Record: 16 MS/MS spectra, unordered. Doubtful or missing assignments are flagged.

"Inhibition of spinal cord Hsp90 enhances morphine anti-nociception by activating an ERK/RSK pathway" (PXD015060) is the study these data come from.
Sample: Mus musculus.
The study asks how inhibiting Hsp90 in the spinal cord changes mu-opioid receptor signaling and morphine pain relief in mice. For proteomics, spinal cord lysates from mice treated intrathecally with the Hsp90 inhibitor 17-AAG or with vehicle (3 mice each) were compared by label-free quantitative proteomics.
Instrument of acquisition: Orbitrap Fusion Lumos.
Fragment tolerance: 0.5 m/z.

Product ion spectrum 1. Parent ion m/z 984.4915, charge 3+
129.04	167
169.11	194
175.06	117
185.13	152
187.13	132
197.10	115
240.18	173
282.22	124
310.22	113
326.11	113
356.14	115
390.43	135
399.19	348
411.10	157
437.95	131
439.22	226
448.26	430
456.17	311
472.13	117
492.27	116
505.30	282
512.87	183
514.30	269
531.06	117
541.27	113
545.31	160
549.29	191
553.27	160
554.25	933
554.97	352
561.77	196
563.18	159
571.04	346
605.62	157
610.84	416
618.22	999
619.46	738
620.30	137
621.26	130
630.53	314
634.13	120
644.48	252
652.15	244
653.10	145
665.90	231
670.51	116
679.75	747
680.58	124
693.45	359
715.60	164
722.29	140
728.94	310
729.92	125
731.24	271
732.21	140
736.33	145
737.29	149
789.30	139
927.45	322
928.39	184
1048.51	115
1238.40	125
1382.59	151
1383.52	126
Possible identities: not identified

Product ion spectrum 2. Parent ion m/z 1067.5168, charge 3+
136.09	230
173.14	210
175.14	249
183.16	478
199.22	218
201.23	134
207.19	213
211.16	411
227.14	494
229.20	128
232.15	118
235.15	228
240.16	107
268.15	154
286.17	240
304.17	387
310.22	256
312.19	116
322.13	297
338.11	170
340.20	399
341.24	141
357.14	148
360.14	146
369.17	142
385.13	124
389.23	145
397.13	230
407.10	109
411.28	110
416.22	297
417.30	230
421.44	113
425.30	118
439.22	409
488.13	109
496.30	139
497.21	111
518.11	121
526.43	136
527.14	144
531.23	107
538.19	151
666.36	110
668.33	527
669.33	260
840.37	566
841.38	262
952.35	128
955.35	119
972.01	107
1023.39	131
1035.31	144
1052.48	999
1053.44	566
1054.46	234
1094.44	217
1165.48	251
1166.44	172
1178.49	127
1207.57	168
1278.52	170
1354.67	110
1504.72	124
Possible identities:
  YAS(+79.97)ICQQN(+0.98)GIVPIVEPEILPDGDHDLKR (confidence 75%)
  YAS(+79.97)ICQQ(+0.98)NGIVPIVEPEILPDGDHDLKR (confidence 5%)
  YAS(+79.97)ICQ(+0.98)QNGIVPIVEPEILPDGDHDLKR (confidence 5%)
  other (confidence 15%)
Annotated peaks (top candidate): y9 at 1052.48 | y7 at 840.37 | y9 M+1 at 1053.44 | y5 at 668.33 | b3-H3PO4 at 304.17 | y3 at 416.22 | y7 M+1 at 841.38 | y5 M+1 at 669.33 | y10 at 1165.48 | y1 at 175.14 | y2-NH3 at 286.17 | imm(Y) at 136.09 | b2 at 235.15 | y10 M+1 at 1166.44 | y11 at 1278.52 | y13 at 1504.72 | y8 at 955.35 | y4 at 531.23 | y17^2 at 972.01

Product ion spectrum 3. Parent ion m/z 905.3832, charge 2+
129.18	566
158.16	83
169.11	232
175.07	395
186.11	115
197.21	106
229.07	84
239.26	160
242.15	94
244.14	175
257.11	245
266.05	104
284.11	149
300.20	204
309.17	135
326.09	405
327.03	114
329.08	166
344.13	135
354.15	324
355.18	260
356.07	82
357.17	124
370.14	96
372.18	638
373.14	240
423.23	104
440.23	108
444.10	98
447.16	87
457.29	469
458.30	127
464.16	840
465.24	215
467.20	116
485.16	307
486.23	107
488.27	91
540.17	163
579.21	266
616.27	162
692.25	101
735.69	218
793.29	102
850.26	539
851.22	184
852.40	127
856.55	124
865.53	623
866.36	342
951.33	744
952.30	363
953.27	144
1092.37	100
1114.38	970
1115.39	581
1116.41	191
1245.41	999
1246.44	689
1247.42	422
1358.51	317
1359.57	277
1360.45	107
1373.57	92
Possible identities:
  KGADIMY(+79.97)TGTLDCWR (confidence 90%)
  KGADIMYT(+79.97)GTLDCWR (confidence 10%)
Annotated peaks (top candidate): y3 at 464.16 | y8 at 951.33 | b4 at 372.18 | y7 at 850.26 | y1 at 175.07 | y8 M+1 at 952.30 | b4-H2O at 354.15 | b5 at 485.16 | y4 at 579.21 | b3 at 257.11 | b2-NH3 at 169.11 | y3 M+1 at 465.24 | y7 M+1 at 851.22 | b6 at 616.27 | a4 or y2-NH3 at 344.13 | b5-H2O at 467.20 | b2 at 186.11 | b5 M+1 at 486.23 | y6 at 793.29 | y5 at 692.25 | y3-NH3 at 447.16 | a3 at 229.07 | a2 at 158.16

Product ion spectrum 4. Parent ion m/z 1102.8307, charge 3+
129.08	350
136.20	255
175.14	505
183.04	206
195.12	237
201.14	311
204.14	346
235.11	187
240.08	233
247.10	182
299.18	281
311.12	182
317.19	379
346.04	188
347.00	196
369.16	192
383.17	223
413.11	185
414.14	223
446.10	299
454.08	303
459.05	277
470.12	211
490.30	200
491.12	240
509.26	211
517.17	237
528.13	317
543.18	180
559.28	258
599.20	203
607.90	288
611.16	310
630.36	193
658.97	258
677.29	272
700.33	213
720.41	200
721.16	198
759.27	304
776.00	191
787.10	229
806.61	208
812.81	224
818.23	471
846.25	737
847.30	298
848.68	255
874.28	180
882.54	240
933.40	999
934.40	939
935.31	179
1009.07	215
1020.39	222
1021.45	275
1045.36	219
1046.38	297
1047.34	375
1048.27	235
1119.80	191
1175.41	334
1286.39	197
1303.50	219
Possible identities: no reliable match

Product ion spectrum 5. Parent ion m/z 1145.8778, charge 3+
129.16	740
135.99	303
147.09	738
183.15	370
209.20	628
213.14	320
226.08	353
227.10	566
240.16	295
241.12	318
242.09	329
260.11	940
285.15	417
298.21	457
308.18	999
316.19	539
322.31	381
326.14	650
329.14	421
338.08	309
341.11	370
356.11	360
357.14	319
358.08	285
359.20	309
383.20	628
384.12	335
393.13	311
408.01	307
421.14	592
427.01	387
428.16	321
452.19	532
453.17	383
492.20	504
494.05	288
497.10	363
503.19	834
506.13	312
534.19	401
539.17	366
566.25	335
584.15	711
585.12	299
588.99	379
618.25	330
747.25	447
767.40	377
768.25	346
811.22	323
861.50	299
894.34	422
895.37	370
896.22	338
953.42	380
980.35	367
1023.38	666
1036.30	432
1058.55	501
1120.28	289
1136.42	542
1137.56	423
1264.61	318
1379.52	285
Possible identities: no reliable match

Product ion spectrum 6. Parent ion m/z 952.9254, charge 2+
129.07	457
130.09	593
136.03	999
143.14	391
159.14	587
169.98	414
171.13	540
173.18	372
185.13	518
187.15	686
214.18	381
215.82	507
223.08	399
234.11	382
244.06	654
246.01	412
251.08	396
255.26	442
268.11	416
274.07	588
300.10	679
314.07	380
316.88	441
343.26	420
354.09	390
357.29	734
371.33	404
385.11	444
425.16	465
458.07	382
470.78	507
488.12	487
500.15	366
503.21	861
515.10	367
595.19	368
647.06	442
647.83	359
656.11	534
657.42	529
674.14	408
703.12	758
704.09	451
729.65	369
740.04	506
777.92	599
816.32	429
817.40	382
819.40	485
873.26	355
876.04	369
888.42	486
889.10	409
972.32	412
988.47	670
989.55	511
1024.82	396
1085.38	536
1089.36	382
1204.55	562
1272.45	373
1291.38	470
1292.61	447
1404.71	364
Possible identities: none found

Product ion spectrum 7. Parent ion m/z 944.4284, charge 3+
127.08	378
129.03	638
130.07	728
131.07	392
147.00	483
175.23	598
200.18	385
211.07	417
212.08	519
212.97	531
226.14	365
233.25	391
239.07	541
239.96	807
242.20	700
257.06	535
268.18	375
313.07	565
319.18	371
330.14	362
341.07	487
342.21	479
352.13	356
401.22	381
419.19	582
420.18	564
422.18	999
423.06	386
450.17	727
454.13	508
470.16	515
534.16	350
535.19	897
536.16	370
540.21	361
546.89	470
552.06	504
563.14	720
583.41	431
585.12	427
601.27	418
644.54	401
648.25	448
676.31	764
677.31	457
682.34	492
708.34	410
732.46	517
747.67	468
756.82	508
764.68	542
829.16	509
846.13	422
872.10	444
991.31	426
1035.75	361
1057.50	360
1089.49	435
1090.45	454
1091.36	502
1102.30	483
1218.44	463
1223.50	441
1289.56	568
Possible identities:
  HTGPGILS(+79.97)M(+15.99)ANAGPNTNGSQFFICTAK at M+1 (confidence 40%)
  HTGPGILSM(+15.99)ANAGPNTNGS(+79.97)QFFICTAK at M+1 (confidence 20%)
  HTGPGILSM(+15.99)ANAGPNTN(+0.98)GS(+79.97)QFFICTAK (confidence 10%)
  HTGPGILSM(+15.99)ANAGPNT(+79.97)NGSQFFICTAK at M+1 (confidence 10%)
  other (confidence 20%)
Annotated peaks (top candidate): y4 at 422.18 | y5 at 535.19 | b7 at 676.31 | b5 at 450.17 | b6 at 563.14 | y1-H2O at 129.03 | b2 at 239.07 | y6 at 682.34 | y1 at 147.00 | a2 at 211.07 | y4 M+1 at 423.06 | y3 at 319.18 | y5 M+1 at 536.16

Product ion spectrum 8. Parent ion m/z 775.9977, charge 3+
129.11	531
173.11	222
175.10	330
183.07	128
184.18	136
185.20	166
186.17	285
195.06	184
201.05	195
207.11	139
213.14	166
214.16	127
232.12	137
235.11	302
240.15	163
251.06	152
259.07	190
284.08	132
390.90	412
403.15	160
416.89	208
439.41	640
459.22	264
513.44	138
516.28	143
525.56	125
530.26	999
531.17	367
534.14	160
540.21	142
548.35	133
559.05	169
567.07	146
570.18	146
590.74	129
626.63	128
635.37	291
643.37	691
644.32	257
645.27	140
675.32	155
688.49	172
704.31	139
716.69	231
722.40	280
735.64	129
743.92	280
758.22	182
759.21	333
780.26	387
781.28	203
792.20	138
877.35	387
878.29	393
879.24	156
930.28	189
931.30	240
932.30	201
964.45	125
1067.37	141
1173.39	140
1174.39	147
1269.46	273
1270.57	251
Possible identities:
  QM(+15.99)EKDETVS(+79.97)DCSPHIANIGR (confidence 50%)
  QM(+15.99)EKDET(+79.97)VSDCSPHIANIGR (confidence 45%)
Annotated peaks (top candidate): y5 at 530.26 | y6 at 643.37 | y8^2 or b7^2 at 439.41 | y7^2 at 390.90 | b7 at 878.29 | y7 at 780.26 | y8 at 877.35 | y5 M+1 at 531.17 | b6-H2O at 759.21 | y1 at 175.10 | y4 at 459.22 | y6 M+1 at 644.32 | y3^2 at 173.11 | y7 M+1 at 781.28 | b2-NH3 at 259.07 | y10^2 at 534.14 | b7 M+1 at 879.24 | y12^2 at 675.32 | b19-H2O^2 or y10 at 1067.37 | y2 at 232.12 | y9 at 964.45

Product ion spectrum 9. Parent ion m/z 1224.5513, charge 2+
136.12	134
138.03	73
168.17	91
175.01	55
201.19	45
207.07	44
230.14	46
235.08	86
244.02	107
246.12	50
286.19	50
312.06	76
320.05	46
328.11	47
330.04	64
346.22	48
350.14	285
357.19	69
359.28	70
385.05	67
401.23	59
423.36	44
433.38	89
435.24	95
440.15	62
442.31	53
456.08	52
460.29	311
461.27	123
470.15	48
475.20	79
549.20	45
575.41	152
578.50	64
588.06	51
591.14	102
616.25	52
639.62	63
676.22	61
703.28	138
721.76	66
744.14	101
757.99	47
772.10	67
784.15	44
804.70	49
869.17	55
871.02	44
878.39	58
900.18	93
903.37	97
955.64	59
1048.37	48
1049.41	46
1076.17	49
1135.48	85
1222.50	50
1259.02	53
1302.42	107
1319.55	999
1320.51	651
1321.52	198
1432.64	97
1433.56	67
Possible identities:
  YADLT(+79.97)EDQLPSCESLKDTIAR (confidence 90%)
  YADLTEDQLPS(+79.97)CESLKDTIAR (confidence 5%)
Annotated peaks (top candidate): y12 at 1319.55 | y12 M+1 at 1320.51 | y4 at 460.29 | b3 at 350.14 | y5 at 575.41 | y6 at 703.28 | y4 M+1 at 461.27 | y8 at 903.37 | y13 at 1432.64 | a4 at 435.24 | b2 at 235.08 | y10 at 1135.48 | y3 at 359.28 | y13 M+1 at 1433.56 | y1 at 175.01 | y4-H2O at 442.31 | a5 at 616.25 | y11 at 1222.50 | y2 at 246.12 | a2 at 207.07

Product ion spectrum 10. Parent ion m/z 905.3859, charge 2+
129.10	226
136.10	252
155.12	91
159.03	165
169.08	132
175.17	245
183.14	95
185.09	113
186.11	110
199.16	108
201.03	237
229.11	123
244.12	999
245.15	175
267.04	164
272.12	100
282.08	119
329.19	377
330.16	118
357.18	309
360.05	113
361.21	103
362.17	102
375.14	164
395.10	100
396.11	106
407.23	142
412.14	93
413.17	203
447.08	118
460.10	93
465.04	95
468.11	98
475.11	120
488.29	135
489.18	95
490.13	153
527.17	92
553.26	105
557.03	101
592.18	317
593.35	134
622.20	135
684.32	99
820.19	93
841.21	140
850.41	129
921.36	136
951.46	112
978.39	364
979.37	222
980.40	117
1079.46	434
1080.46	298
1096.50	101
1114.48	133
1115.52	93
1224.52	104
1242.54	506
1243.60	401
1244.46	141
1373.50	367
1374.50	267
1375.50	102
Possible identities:
  GADIMYT(+79.97)GTLDCWRK (confidence 80%)
  GADIMY(+79.97)TGTLDCWRK (confidence 20%)
Annotated peaks (top candidate): b3 at 244.12 | a4 at 329.19 | y8 at 978.39 | y4 at 592.18 | b4 at 357.18 | imm(Y) at 136.10 | b2 at 129.10 | y8 M+1 at 979.37 | imm(W) at 159.03 | y7 at 921.36 | b5 at 488.29 | y4 M+1 at 593.35 | y10-H3PO4 at 1224.52

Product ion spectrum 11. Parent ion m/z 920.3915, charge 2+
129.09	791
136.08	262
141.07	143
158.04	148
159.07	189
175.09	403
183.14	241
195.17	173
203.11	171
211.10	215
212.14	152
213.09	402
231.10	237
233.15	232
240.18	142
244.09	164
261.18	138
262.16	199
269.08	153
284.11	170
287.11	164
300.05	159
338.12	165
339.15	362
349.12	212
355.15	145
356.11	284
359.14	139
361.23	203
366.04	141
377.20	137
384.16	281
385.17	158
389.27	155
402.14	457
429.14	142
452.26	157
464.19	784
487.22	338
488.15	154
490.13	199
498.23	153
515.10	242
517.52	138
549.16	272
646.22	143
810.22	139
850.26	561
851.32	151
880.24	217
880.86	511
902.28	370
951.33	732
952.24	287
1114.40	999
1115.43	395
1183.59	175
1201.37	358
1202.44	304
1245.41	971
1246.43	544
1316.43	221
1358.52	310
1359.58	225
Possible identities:
  KGTDIMY(+79.97)TGTLDCWR (confidence 70%)
  KGTDIMYT(+79.97)GTLDCWR (confidence 20%)
  KGT(+79.97)DIMYTGTLDCWR (confidence 10%)
Annotated peaks (top candidate): y3 at 464.19 | y8 at 951.33 | y7 at 850.26 | b4 at 402.14 | y1 at 175.09 | a5 at 487.22 | b12-H2O at 1358.52 | y8 M+1 at 952.24 | b4-H2O at 384.16 | b5 or b9-H2O^2 at 515.10 | b12-H2O M+1 at 1359.58 | y2 at 361.23 | imm(W) at 159.07 | b3 at 287.11 | b5-NH3 at 498.23 | b3-H2O at 269.08 | y7 M+1 at 851.32 | a2 or y1-NH3 at 158.04 | b6 at 646.22

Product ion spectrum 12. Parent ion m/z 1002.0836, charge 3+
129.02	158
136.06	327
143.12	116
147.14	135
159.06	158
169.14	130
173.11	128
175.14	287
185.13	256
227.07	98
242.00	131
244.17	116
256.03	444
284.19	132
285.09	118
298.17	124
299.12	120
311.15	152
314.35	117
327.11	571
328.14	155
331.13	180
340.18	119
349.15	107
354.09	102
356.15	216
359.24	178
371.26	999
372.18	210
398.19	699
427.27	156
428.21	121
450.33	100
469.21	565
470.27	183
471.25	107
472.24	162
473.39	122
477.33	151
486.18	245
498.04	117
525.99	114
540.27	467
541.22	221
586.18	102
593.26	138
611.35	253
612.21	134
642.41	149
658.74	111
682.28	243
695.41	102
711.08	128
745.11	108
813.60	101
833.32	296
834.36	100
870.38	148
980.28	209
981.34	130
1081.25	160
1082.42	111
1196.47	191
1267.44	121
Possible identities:
  (+42.01)-AAAAAAAAAAAAGDSDS(+79.97)WDADTFSMEDPVR (confidence 50%)
  (+42.01)-AAAAAAAAAAAAGDS(+79.97)DSWDADTFSMEDPVR (confidence 45%)
Annotated peaks (top candidate): y3 at 371.26 | b5 at 398.19 | b4 at 327.11 | b6 at 469.21 | b7 at 540.27 | b3 at 256.03 | y7 at 833.32 | y1 at 175.14 | b2 at 185.13 | b8 at 611.35 | y4 at 486.18 | b9 at 682.28 | b7 M+1 at 541.22 | y3 M+1 at 372.18 | y8 at 980.28 | y10 at 1196.47 | b6 M+1 at 470.27 | imm(W) at 159.06 | b8-H2O at 593.26 | b8 M+1 at 612.21 | y8 M+1 at 981.34 | y11 at 1267.44 | y7 M+1 at 834.36

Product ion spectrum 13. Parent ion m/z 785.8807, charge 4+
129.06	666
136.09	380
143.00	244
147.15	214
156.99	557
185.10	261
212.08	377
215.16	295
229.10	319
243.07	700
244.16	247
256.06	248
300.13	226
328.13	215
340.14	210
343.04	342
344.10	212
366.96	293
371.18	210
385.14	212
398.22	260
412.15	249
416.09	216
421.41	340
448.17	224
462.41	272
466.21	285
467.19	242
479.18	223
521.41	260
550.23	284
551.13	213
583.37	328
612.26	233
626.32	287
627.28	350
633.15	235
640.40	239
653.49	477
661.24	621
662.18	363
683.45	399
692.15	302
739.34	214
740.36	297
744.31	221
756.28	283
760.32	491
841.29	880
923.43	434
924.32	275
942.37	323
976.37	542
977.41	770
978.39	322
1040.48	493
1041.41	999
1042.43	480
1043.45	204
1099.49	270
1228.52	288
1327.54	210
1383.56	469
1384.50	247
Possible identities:
  ALSDHHVYLEGT(+79.97)LLKPNMVTPGHACTQK (confidence 98%)
Annotated peaks: y10 at 1041.41 | y8 at 841.29 | y1-H2O at 129.06 | b6 at 661.24 | a2 at 156.99 | b7 at 760.32 | y10 M+1 at 1042.43 | b12-H3PO4^2 at 653.49 | y13 at 1383.56 | b8 at 923.43 | imm(Y) at 136.09 | y8^2 at 421.41 | b10^2 at 583.37 | y9 at 942.37 | y20^3 at 740.36 | y5 at 550.23 | y14^2 at 756.28 | b8 M+1 at 924.32 | b8^2 at 462.41 | b2 at 185.10 | y10^2 at 521.41 | y13 M+1 at 1384.50 | y17^3 at 640.40 | b11^2 at 612.26 | y4 at 479.18 | y7 at 744.31 | y1 at 147.15

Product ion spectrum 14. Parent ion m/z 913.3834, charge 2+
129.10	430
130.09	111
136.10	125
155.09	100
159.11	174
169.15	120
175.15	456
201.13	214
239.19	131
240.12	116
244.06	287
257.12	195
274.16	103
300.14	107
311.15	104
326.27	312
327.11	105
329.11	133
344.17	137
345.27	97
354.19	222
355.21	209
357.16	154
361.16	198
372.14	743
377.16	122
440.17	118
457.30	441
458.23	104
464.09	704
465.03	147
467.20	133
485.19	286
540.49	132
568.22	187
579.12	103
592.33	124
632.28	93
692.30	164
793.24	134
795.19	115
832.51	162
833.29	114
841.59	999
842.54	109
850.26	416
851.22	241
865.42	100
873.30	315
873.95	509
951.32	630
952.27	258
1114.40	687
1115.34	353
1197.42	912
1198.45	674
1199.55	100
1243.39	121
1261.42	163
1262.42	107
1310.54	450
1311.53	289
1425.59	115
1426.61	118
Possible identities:
  KGADIM(+15.99)YT(+79.97)GTLDCWR (confidence 50%)
  KGADIM(+15.99)Y(+79.97)TGTLDCWR (confidence 45%)
Annotated peaks (top candidate): b4 at 372.14 | y3 at 464.09 | y1 at 175.15 | y7 at 850.26 | b5 at 485.19 | y7 M+1 at 851.22 | b4-H2O at 354.19 | y2 at 361.16 | b3 at 257.12 | imm(W) at 159.11 | y5 at 692.30 | y3 M+1 at 465.03 | a4 at 344.17 | y6 at 793.24 | b5-H2O at 467.20 | b3-H2O at 239.19 | imm(Y) at 136.10 | y10-H3PO4 at 1243.39 | b2-NH3 at 169.15 | b7 at 795.19 | y4 at 579.12 | b6 at 632.28

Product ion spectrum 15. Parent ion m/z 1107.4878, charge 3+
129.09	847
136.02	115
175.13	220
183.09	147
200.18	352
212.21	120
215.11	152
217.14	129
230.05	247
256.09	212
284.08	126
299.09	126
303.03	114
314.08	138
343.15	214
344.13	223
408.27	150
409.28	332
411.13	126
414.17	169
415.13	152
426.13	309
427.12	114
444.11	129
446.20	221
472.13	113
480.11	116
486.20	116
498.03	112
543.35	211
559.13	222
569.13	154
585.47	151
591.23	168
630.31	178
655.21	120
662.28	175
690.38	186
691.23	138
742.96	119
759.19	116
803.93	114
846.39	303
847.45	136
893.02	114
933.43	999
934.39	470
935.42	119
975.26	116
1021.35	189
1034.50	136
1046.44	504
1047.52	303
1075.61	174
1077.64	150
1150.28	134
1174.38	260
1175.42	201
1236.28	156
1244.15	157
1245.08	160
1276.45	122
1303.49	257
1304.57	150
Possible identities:
  AKVDEFPLCGHM(+15.99)VS(+79.97)DEYEQLSSEALEAAR (confidence 90%)
  AKVDEFPLCGHM(+15.99)VSDEY(+79.97)EQLSSEALEAAR (confidence 10%)
Annotated peaks (top candidate): y9 at 933.43 | y10 at 1046.44 | y9 M+1 at 934.39 | b2 at 200.18 | y10 M+1 at 1047.52 | y8 at 846.39 | y11 at 1174.38 | y12 at 1303.49 | y5 at 559.13 | y4 at 446.20 | y1 at 175.13 | b5 at 543.35 | y11 M+1 at 1175.42 | b6 at 690.38 | y6 at 630.31 | a6 at 662.28 | b4 at 414.17 | y12 M+1 at 1304.57 | b2-NH3 at 183.09 | y8 M+1 at 847.45 | b3 at 299.09 | y7 or b19^3 at 759.19 | imm(Y) at 136.02

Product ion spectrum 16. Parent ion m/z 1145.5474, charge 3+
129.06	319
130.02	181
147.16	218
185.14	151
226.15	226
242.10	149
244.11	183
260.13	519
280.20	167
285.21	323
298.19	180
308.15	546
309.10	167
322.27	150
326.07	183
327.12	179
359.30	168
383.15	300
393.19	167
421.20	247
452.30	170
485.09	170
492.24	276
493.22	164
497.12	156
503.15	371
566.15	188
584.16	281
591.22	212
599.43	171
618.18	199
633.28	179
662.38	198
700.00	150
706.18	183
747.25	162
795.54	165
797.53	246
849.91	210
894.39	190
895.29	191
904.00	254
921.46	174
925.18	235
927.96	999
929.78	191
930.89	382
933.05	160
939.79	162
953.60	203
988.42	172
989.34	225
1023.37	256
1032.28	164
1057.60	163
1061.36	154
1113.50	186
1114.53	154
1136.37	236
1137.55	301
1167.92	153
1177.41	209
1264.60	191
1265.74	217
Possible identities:
  (-17.03)-QTIGNSCGT(+79.97)IGLIHAVANNQDKLEFEDGSVLK (confidence 65%)
  (-17.03)-QTIGNS(+79.97)CGTIGLIHAVANNQDKLEFEDGSVLK (confidence 30%)
Annotated peaks (top candidate): b3-H2O at 308.15 | y2 at 260.13 | y5 at 503.15 | y1-H2O at 129.06 | b4 at 383.15 | b6 at 584.16 | y9 at 1023.37 | y16^2 at 904.00 | y10 at 1136.37 | b9 at 925.18 | y18^2 at 989.34 | y1 at 147.16 | y17^2 at 953.60 | y6 at 618.18 | y11 at 1264.60 | y8 at 894.39 | b6-H2O at 566.15 | b3 at 326.07 | a3 at 298.19 | y3 at 359.30 | y19^2 at 1057.60 | y7 at 747.25 | b5 at 497.12 | y2-H2O at 242.10